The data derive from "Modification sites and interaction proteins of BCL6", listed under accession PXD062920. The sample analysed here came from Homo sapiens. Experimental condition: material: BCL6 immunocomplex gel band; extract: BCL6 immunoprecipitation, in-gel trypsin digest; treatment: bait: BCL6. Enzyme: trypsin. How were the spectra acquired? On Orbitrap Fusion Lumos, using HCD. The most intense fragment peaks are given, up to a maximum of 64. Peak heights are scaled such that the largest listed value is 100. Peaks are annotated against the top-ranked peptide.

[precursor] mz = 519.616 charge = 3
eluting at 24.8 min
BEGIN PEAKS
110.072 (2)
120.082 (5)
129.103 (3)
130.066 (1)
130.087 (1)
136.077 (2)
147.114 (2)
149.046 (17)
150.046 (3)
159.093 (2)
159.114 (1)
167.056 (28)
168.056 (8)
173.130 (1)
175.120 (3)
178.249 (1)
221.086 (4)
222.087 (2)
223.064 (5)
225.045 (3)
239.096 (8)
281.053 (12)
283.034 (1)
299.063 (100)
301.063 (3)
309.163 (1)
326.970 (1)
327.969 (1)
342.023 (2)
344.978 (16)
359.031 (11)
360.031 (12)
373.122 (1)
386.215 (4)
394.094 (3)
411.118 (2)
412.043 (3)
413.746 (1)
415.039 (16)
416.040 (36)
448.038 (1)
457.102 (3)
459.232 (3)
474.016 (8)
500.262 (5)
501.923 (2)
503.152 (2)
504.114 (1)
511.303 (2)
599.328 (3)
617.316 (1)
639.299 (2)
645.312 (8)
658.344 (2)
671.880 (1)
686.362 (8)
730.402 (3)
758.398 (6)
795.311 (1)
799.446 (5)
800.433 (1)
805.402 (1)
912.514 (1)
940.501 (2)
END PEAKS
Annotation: y1 = 175.120, y3 = 386.215, y4 = 500.262, y5 = 599.328, y6 = 686.362, y7 = 799.446, b4 = 459.232, b5 = 645.312, b6 = 758.398, b8-18 = 940.501, a5 = 617.316, a6 = 730.402, immonium W = 159.093
Match: RSQSWILSVNPNR
Confidence: probable, 90%
Modified residues: none | Elemental formula: C67H109N23O20 | Calculated monoisotopic mass: 1555.8219 Da | Backbone bonds with an ion: 8 of 12 | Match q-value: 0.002 | From protein: Testis-expressed protein 10 (TEX10, Q9NXF1) | Protein's organism: Homo sapiens | Cleavage: one end was not made by the enzyme | Order not shown by the fragments: R1-S4, P11-N12